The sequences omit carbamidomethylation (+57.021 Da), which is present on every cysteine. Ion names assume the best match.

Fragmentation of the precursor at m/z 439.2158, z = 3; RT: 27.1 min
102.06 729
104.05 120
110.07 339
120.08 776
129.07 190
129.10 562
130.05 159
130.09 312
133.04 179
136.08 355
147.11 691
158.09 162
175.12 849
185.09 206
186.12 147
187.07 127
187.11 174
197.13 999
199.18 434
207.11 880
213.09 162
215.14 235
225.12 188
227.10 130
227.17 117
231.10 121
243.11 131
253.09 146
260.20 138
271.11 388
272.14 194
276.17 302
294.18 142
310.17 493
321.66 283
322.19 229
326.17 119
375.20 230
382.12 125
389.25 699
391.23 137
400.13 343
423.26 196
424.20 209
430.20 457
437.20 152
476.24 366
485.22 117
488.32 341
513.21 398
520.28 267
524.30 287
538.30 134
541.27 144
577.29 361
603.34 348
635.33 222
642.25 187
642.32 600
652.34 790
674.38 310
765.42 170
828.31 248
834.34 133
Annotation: 102.06 -> imm. E, 104.05 -> imm. M, 110.07 -> imm. H, 158.09 -> y1-NH3, 175.12 -> y1, 186.12 -> y3-H2O 2+, 253.09 -> b2, 276.17 -> y2, 382.12 -> b3-H2O, 389.25 -> y3, 400.13 -> b3, 485.22 -> a4, 488.32 -> y4, 513.21 -> b4, 603.34 -> y5, 642.25 -> b5, 674.38 -> y6, 828.31 -> b7
Proposed peptide: HDM[Oxidation]LEADVITR
Confidence: near certain, 99%
Modified residues: oxidation on M3; Formula: C54H90N16O20S; Monoisotopic mass: 1314.6238 Da; Explained intensity: 30%; Bonds covered: 9 of 10; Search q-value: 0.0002; From protein: Spectrin alpha chain, non-erythrocytic 1-like (LOC116308157, A0A6P8J9G7); Residues whose order the peaks leave open: H1-D2

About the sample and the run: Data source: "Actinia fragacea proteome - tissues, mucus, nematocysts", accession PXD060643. The sample derives from Actinia fragacea. Recorded for this sample: extract: SDT buffer protein extract, trypsin digest. The proteins were cleaved with trypsin. Spectrometer: Q Exactive HF.